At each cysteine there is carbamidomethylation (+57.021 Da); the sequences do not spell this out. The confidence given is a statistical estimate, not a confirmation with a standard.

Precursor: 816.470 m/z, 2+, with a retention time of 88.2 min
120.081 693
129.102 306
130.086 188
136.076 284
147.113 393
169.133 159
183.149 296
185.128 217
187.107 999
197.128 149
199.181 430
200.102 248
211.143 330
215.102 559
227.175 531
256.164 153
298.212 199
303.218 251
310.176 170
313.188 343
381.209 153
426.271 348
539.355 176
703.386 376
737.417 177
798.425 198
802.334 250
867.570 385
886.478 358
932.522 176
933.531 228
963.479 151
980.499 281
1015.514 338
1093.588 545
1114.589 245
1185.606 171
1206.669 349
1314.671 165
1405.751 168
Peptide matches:
#1 LLAQLIQDKLDAYK - 99%
Modifications: none
Theoretical neutral mass: 1630.9294 Da
Cleavages seen: 9 of 13
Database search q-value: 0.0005
Source protein: Syntaxin-binding protein 1 (STXBP1, P61764)
Location: 200-213
Taxon: Homo sapiens
Neutral mass: 1630.925 Da
Annotation:
- y1-H2O, 129.102
- y1-NH3, 130.086
- Y immonium, 136.076
- y1, 147.113
- internal LA, 185.128
- a2, 199.181
- internal AQ, 200.102
- b2, 227.175
- b3, 298.212
- y2, 310.176
- internal LAQ, 313.188
- y3, 381.209
- b4, 426.271
- b5, 539.355
- y12(2+), 703.386
- y6, 737.417
- y8-NH3, 963.479
- y8, 980.499
- y9, 1093.588
- y10, 1206.669
- y12, 1405.751

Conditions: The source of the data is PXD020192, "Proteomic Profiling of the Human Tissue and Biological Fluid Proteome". In terms of species, the sample is from Homo sapiens. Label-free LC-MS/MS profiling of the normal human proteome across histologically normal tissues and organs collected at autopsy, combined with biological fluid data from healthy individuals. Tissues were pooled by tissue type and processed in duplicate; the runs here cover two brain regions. Conditions of this sample: material: frontal cortex; clinical group: normal. Digestion: trypsin. MS/MS on Q Exactive HF, fragmentation by HCD.